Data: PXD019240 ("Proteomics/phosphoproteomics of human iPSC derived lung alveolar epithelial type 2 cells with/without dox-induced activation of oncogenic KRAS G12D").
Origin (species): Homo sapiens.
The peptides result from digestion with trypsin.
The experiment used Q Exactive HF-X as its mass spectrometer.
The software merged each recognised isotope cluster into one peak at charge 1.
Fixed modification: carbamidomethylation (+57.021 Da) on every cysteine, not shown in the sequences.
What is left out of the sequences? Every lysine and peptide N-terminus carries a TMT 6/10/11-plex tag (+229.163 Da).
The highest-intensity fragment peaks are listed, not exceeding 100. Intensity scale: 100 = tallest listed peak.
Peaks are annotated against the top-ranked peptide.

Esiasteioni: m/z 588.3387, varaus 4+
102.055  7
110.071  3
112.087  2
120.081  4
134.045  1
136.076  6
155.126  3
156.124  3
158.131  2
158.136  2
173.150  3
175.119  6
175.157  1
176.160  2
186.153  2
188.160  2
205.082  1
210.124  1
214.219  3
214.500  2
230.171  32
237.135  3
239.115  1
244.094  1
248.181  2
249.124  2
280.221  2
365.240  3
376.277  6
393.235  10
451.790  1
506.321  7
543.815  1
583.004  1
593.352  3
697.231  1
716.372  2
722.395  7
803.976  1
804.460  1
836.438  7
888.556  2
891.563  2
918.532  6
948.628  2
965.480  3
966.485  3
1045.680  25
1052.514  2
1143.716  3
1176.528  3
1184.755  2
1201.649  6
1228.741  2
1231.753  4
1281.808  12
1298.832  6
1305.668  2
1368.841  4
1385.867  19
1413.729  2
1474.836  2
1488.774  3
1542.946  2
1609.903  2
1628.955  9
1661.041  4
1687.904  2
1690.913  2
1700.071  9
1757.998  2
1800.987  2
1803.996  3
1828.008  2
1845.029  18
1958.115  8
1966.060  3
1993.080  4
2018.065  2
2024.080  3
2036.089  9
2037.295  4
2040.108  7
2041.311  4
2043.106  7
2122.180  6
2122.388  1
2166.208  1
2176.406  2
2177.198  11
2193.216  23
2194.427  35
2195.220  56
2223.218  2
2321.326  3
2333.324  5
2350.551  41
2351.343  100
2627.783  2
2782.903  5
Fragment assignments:
m/z 376.277: y1 +K
m/z 948.628: y4 +SQK
m/z 1045.680: y5 +P
m/z 1298.832: y7 +PR
m/z 1385.867: y8 +S
m/z 1628.955: y10 +NE
m/z 1757.998: y11 +E
m/z 1845.029: y12 +S
m/z 1958.115: y13 +I
m/z 393.235: b1 +Y
m/z 506.321: b2 +I
m/z 593.352: b3 +S
m/z 722.395: b4 +E
m/z 836.438: b5 +N
m/z 965.480: b6 +E
m/z 1052.514: b7 +S
m/z 1305.668: b9 +PR
m/z 1184.755: y6-NH3
m/z 1281.808: y7-NH3
m/z 1368.841: y8-NH3
m/z 1828.008: y12-NH3
m/z 365.240: a1
m/z 102.055: E immonium
m/z 112.087: R-NH3 immonium
m/z 136.076: Y immonium
m/z 230.171: intact tag
m/z 966.485: b6 isotope
Proposed sequence: YISENESPRPSQKK
Confidence: high, 99%
Modifications: only the fixed ones; Formula: C95[13C]12H175N24[15N]3O31; Calculated monoisotopic mass: 2349.3261 Da; Precursor mass error: -0.2 ppm; Intensity explained: 31%; Backbone bonds with an ion: 10 of 13; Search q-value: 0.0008; Species: Homo sapiens